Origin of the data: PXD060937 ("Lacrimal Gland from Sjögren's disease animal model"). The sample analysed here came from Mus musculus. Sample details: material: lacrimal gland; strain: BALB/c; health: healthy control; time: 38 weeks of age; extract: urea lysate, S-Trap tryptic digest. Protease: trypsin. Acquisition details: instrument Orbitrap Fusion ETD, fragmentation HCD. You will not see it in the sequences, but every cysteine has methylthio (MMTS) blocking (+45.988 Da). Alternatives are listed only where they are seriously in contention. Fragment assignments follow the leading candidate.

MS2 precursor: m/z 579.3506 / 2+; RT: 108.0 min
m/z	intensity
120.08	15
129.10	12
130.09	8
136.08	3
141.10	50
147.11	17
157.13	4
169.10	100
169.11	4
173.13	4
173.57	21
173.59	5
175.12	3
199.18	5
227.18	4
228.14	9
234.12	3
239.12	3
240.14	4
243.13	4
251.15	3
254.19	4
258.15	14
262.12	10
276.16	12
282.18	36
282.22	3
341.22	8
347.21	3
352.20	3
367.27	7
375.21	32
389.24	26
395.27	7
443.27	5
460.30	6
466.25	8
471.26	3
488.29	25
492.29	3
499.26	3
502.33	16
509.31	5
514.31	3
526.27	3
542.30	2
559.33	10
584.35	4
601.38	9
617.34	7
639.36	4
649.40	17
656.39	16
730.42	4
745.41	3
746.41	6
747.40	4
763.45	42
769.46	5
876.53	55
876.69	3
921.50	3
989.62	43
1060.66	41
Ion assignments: 147.11 (y1), 276.16 (y2), 389.24 (y3), 502.33 (y4), 649.40 (y5), 763.45 (y6), 876.53 (y7), 989.62 (y8), 1060.66 (y9), 169.10 (b2), 282.18 (b3), 395.27 (b4), 509.31 (b5), 656.39 (b6), 769.46 (b7), 129.10 (y1-H2O), 130.09 (y1-NH3), 258.15 (y2-H2O), 745.41 (y6-H2O), 746.41 (y6-NH3), 492.29 (b5-NH3), 639.36 (b6-NH3), 141.10 (a2), 254.19 (a3), 367.27 (a4), 199.18 (internal II-CO), 227.18 (internal II), 228.14 (internal IN), 234.12 (internal NF-CO), 243.13 (internal LE), 262.12 (internal NF), 341.22 (internal IIN), 375.21 (internal INF), 488.29 (internal IINF), 120.08 (Imm-F)
Peptide matches:
1. PAIINFILEK [99%]
Calculated monoisotopic mass: 1156.6856 Da; Matched intensity: 83%; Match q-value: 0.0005; Source protein: Lipase (Lipo1, F6WYC8); Neutral mass: 1156.687 Da; Residues whose order the peaks leave open: none